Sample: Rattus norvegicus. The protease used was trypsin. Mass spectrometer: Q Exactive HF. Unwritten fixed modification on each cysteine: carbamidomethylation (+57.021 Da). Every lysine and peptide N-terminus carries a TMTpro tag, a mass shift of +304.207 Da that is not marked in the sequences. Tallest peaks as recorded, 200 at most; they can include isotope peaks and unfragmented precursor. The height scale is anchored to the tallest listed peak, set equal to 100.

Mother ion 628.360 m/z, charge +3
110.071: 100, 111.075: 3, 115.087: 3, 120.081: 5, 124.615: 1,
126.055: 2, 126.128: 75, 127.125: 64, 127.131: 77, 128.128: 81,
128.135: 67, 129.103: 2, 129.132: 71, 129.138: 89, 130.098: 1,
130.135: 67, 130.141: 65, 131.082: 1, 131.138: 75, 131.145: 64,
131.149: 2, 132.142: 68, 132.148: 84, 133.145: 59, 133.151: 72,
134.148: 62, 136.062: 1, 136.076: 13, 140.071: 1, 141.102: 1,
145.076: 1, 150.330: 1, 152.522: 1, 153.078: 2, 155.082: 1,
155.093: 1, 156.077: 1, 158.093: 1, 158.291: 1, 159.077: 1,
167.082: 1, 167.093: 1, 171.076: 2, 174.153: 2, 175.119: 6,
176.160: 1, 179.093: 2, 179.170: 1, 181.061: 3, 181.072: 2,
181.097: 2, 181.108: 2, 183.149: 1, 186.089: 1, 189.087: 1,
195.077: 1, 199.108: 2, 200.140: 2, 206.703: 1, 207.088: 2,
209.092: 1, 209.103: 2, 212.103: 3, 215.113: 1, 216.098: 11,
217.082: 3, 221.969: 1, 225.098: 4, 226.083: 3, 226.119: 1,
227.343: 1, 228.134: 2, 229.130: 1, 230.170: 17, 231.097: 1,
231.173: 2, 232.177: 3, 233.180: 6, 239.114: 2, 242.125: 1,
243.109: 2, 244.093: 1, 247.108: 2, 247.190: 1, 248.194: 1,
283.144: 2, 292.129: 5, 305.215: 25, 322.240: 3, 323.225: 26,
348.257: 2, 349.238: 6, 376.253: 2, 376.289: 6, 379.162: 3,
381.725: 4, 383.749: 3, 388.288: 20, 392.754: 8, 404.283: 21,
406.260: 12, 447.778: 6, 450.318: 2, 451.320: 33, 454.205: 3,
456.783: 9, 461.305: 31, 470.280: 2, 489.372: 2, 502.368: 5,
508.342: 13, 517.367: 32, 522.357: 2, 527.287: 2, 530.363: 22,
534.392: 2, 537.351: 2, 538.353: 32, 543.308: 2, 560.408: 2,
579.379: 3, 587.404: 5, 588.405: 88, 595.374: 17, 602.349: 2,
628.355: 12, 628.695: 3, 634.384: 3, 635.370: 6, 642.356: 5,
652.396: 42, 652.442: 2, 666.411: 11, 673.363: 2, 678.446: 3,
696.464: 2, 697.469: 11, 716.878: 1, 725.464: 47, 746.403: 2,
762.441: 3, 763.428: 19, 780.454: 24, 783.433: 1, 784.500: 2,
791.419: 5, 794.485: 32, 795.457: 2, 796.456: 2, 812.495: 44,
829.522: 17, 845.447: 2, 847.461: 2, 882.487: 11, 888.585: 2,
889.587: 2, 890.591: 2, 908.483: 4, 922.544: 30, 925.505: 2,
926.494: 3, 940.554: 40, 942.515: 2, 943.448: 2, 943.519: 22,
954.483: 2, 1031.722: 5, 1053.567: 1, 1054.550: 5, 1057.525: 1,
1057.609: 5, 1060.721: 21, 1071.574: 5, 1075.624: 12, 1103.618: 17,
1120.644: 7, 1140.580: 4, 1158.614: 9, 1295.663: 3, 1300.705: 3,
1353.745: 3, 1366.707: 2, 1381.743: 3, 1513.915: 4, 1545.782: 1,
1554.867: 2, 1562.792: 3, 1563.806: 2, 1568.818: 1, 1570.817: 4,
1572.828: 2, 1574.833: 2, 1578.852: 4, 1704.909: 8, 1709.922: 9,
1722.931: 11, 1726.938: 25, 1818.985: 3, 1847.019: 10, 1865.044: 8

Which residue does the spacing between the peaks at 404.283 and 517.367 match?
Observed 113.084, residue mass 113.084, matched to leucine or isoleucine (L/I).

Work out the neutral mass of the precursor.
Mass (neutral) 1882.058 Da, computed as (m/z − 1.00728) × 3.

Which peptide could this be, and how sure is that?
  VIAHSQYQNSK 99%

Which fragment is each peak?
H immonium 110.071, H immonium iso1 111.075, tag reporter 126.128, tag reporter 127.125, tag reporter 127.131, tag reporter 128.128, tag reporter 128.135, tag reporter 129.132, tag reporter 129.138, tag reporter 130.135, tag reporter 130.141, tag reporter 131.138, tag reporter 131.145, tag reporter 131.149, tag reporter 132.142, tag reporter 132.148, tag reporter 133.145, tag reporter 133.151, tag reporter 134.148, Y immonium 136.076, int(AH-CO) 181.108, int(HS-H2O) 207.088, int(AH) 209.103, int(QN-CO) 215.113, int(SQ) 216.098, int(HS) 225.098, int(QN) 243.109, int(QY) 292.129, intact tag 305.215, a1 376.289, int(SQY) 379.162, y4-H2O 2+ 381.725, b1 404.283, y1 451.320, a2 489.372, b2 517.367, y6-H2O 2+ 527.287, y2 538.353, b7-H2O 2+ 543.308, a3 560.408, b3 588.405, prec 3+ 628.355, prec 3+ iso1 628.695, y3-H2O 634.384, y3-NH3 635.370, y3 652.396, b9 2+ 673.363, a4 697.469, b10 2+ 716.878, b4 725.464, y4-H2O 762.441, y4-NH3 763.428, y4 780.454, a5 784.500, b5-H2O 794.485, b5 812.495, b6-H2O 922.544, y5-H2O 925.505, y5-NH3 926.494, b6 940.554, y5 943.519, y6-H2O 1053.567, y6-NH3 1054.550, y6 1071.574, a7 1075.624, b7 1103.618, y7 1158.614, y8 1295.663, y9 1366.707